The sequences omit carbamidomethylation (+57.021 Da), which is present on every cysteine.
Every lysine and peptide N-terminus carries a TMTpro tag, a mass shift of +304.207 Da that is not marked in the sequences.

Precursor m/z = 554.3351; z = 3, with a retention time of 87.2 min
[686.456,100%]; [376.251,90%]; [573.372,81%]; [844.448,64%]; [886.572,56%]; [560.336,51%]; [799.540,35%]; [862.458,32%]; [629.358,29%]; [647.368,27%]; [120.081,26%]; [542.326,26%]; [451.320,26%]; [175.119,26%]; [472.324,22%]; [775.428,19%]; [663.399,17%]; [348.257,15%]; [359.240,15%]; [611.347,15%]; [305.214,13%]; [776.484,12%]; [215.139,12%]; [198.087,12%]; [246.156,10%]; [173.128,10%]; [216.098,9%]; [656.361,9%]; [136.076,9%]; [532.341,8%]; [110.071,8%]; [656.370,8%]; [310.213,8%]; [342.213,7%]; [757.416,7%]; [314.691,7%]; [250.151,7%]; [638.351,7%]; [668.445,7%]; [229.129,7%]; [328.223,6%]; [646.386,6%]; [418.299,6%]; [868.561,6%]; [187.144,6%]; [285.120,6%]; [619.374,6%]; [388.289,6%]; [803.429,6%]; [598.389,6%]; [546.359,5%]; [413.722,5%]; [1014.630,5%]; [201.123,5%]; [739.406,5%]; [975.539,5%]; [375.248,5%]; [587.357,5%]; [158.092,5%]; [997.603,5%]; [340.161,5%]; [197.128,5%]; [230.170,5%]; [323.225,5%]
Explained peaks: 175.119 is y1; 246.156 is y2; 359.240 is y3; 472.324 is y4; 573.372 is y5; 686.456 is y6; 799.540 is y7; 886.572 is y8; 1014.630 is y9; 376.251 is b1; 560.336 is b3; 647.368 is b4; 775.428 is b5; 862.458 is b6; 975.539 is b7; 158.092 is y1-NH3; 229.129 is y2-NH3; 342.213 is y3-NH3; 668.445 is y6-H2O; 868.561 is y8-H2O; 997.603 is y9-NH3; 542.326 is b3-H2O; 629.358 is b4-H2O; 757.416 is b5-H2O; 844.448 is b6-H2O; 348.257 is a1; 532.341 is a3; 619.374 is a4; 173.128 is internal SL-CO; 187.144 is internal LT-CO; 197.128 is internal LT-H2O; 198.087 is internal SQ-H2O; 201.123 is internal SL; 215.139 is internal LT; 216.098 is internal SQ; 310.213 is internal LLT-H2O; 328.223 is internal LLT; 305.214 is intact tag
Peptide call: APSSQSLLTLLAR (0.99)
PTMs: only the fixed ones | Chemical formula: C67[13C]7H130N18[15N]2O22 | Precursor error: -0.6 ppm | Explained intensity: 79% | Bond coverage: 11 of 12 | Protein: Serine/threonine-protein kinase (Ulk1, D3ZMG0) | Organism: Rattus norvegicus | Order taken from the database: P2-S3

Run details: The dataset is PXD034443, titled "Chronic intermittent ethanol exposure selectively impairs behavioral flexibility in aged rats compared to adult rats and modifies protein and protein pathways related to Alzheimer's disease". Source species: Rattus norvegicus. Sample details: material: hippocampus; time: aged (70 weeks old at start); tmt mix: ethanol gavage and water gavage rats; fraction: 18. Digested with trypsin. Analysis was carried out on Q Exactive HF.